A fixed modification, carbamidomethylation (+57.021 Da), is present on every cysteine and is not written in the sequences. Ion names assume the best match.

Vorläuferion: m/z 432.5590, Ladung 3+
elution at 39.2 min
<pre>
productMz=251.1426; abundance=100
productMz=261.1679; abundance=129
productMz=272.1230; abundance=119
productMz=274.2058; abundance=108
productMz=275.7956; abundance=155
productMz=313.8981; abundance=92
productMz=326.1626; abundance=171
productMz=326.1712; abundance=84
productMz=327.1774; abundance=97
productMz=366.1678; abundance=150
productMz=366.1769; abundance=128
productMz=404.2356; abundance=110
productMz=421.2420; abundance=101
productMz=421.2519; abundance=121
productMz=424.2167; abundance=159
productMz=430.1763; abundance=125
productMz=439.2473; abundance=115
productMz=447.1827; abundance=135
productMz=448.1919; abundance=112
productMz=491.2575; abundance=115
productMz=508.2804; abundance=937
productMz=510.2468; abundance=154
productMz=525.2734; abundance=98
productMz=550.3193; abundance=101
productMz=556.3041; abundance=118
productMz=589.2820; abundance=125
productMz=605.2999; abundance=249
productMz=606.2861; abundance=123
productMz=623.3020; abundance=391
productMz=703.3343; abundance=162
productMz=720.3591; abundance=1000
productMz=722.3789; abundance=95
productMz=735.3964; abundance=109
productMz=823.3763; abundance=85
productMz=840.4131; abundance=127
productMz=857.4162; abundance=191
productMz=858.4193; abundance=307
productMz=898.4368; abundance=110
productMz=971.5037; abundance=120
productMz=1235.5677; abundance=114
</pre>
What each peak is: b(3) = 326.1712; b(4)-H2O = 421.2420; y(3) = 421.2519; b(4) = 439.2473; int PDSF = 447.1827; y(4)-NH3 = 491.2575; y(4) = 508.2804; y(5)-H2O = 605.2999; y(5)-NH3 = 606.2861; y(5) = 623.3020; y(6)-NH3 = 703.3343; y(6) = 720.3591; y(7) = 857.4162
Proposed peptide: PLDIHPDSFVR
Certainty: 99%
Runners-up: none close
Modifications: none
Monoisotopic mass: 1294.6670 Da
Explained intensity: 52%
Bonds covered: 6 of 10
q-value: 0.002
Precursor neutral mass: 1294.655 Da
Peptide ends: one end was not made by the enzyme
Order taken from the database: P1-D3, F9-R11

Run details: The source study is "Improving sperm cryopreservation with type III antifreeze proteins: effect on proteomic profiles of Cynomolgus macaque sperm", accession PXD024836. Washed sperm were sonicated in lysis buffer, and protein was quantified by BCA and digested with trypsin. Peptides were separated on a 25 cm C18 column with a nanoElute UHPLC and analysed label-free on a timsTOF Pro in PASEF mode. The sample: organism: Macaca fascicularis; material: sperm. Protease: trypsin. Spectra from timsTOF Pro.